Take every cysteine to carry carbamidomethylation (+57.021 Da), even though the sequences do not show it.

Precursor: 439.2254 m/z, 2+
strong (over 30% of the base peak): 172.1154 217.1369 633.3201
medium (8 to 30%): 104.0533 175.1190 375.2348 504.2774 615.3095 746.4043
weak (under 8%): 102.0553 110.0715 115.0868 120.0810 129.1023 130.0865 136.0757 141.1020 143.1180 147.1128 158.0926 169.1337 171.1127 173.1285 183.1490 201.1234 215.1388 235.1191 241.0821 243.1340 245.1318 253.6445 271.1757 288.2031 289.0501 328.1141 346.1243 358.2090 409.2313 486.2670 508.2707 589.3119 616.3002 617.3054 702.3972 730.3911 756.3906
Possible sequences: {"MIEESLR": "99%"}
PTMs: none; Elemental formula: C36H64N10O13S; Calculated monoisotopic mass: 876.4375 Da; Precursor mass error: -1.4 ppm; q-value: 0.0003; Observed mass: 876.436 Da; Order not shown by the fragments: none
Peaks accounted for:
mz,ion
102.0553,imm(E)
104.0533,imm(M)
158.0926,y(1)-NH3
173.1285,int. SL-CO
175.1190,y(1)
201.1234,int. SL
215.1388,int. IE-CO
217.1369,a(2)
243.1340,int. IE
245.1318,b(2)
271.1757,y(2)-NH3
288.2031,y(2)
328.1141,int. EES-H2O
346.1243,int. EES
358.2090,y(3)-NH3
375.2348,y(3)
486.2670,y(4)-H2O
504.2774,y(4)
615.3095,y(5)-H2O
633.3201,y(5)
746.4043,y(6)

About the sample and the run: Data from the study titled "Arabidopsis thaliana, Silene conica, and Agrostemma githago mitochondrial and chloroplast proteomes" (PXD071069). Recorded for this sample: organism: Arabidopsis thaliana; strain: Col-0; material: purified chloroplasts from rosette leaves; time: about 9 weeks after sowing; medium: potting mix, short day (10 h light); extract: PreOmics iST lysis, S-trap tryptic digest. The peptides come from proteins digested with trypsin. MS instrument: Q Exactive HF | fragmentation: HCD.